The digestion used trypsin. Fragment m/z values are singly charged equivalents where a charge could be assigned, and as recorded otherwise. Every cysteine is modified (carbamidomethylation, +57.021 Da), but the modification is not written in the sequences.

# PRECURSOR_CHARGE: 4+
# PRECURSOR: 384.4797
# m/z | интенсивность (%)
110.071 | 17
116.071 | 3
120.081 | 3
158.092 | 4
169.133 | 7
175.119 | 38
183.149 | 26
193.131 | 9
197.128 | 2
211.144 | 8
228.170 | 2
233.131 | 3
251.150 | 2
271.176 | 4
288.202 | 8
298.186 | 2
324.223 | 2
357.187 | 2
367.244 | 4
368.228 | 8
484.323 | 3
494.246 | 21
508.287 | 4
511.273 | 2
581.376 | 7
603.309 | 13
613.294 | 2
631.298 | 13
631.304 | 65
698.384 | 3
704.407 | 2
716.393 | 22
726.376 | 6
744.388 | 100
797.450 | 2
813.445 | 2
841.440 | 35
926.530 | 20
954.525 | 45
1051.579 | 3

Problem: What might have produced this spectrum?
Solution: RAEHHLPLPVPLR
Reliability: confident, 99%

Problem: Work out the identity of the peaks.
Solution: 110.071 (Imm-H), 158.092 (y1-NH3), 169.133 (internal PV-CO), 175.119 (y1), 183.149 (internal LP-CO), 193.131 (y3 2+), 197.128 (internal PV), 211.144 (internal LP), 251.150 (internal HL), 271.176 (y2-NH3), 288.202 (y2), 357.187 (b3), 367.244 (y3-H2O), 368.228 (y3-NH3), 484.323 (y4), 494.246 (b4), 581.376 (y5), 603.309 (a5), 613.294 (b5-H2O), 631.304 (b5), 716.393 (a6), 726.376 (b6-H2O), 744.388 (b6), 813.445 (a7), 841.440 (b7), 926.530 (a8), 954.525 (b8), 1051.579 (b9)

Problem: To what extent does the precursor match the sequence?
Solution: The error is +0.3 ppm, given a calculated m/z of 384.4796.

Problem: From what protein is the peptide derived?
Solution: Ubiquitin carboxyl-terminal hydrolase (SFRICE_000703, A0A2H1VSJ8, Spodoptera frugiperda), residues 470 to 482; number of other genes with the same peptide: 1.

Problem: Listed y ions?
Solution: y1, y2, y3, y4 and y5.